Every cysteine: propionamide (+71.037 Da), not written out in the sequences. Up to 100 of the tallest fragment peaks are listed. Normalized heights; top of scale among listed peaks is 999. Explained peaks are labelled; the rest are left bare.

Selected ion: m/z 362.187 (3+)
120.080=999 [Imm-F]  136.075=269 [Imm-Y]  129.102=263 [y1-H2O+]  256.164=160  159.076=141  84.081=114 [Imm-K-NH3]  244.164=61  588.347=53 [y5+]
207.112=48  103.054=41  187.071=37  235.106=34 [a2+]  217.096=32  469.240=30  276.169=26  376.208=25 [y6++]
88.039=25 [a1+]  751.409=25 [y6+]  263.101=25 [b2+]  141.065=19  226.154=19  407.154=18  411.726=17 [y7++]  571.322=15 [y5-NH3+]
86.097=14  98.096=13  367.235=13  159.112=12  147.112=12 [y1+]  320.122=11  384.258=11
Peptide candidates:
- DFAYVARDK, high, 98%
Elemental formula: C49H73N13O15 | Calculated mass: 1083.5349 Da | Explained intensity: 73% | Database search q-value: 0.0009 | Measured neutral mass: 1083.539 Da | Order not fixed by the main ion series: D1-F2, V5-D8

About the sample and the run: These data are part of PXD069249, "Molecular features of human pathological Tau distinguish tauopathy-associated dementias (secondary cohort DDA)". The sample was sourced from Homo sapiens. Recorded for this sample: material: brain tissue, Brodmann area 39; extract: sarkosyl-insoluble fraction; clinical group: progressive supranuclear palsy. The proteins underwent trypsin digestion. Acquisition details: instrument Q Exactive HF, fragmentation HCD.